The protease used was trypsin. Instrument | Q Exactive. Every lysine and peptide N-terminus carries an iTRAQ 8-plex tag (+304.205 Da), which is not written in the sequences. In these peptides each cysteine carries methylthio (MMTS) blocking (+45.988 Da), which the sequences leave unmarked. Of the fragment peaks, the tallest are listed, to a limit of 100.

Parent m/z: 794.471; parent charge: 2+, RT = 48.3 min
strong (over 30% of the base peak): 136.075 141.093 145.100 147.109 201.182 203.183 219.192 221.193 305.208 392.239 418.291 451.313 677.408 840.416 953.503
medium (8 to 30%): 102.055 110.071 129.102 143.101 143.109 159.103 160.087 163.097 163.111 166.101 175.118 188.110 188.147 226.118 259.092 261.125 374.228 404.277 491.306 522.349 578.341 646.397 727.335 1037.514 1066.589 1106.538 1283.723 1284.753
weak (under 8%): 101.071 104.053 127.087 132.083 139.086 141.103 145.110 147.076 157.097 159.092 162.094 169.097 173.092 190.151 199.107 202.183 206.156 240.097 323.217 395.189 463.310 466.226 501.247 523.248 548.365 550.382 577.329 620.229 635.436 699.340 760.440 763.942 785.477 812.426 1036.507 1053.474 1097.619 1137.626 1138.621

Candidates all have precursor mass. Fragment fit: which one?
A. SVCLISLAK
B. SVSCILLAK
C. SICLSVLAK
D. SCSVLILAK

B
b and y ions matched in the spectrum: 9 for A, 12 for B, 7 for C and 9 for D.

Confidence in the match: 99%
Fragment annotation:
m/z 305.208: cleaved tag
m/z 392.239: b1+
m/z 451.313: y1+
m/z 463.310: a2+
m/z 491.306: b2+
m/z 522.349: y2+
m/z 578.341: b3+
m/z 635.436: y3+
m/z 699.340: a4+
m/z 727.335: b4+
m/z 785.477: precursor-H2O++
m/z 812.426: a5+
m/z 840.416: b5+
m/z 953.503: b6+
m/z 1066.589: b7+
m/z 1097.619: y7+
m/z 1137.626: b8+
m/z 1138.621: b8+ M+1